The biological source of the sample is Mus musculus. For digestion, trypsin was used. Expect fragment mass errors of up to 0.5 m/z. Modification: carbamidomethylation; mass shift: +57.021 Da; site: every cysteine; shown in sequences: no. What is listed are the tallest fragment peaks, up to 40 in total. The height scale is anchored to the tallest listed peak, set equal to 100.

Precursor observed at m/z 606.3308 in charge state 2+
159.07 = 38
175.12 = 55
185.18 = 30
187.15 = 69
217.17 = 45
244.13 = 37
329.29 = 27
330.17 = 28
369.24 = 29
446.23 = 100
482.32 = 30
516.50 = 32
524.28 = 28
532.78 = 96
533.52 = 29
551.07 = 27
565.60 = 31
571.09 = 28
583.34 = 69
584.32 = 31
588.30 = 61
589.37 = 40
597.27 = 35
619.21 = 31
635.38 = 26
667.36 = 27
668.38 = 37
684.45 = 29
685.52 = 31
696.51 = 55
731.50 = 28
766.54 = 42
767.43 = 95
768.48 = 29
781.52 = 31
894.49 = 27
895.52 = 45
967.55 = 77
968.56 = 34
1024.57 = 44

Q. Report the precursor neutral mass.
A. Taking the proton mass 1.00728 off the m/z and then multiplying by 2 gives 1210.647 Da.

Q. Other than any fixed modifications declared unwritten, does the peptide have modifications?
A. No, none.

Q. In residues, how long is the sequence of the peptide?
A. Its length is 11 residues.

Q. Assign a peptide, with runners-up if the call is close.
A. FPSLALHPSSR
P(correct): 99%

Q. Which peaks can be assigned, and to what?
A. 175.12 y1, 217.17 a2, 446.23 y4, 524.28 y10-H2O++ or y10-NH3++, 532.78 y10++, 583.34 y5, 584.32 y5 M+1, 597.27 precursor-H2O++, 696.51 y6, 766.54 b7, 767.43 y7, 768.48 y7 M+1, 967.55 y9, 968.56 y9 M+1

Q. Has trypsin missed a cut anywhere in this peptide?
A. Zero.

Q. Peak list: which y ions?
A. y1, y4, y5, y6, y7, y9 and y10.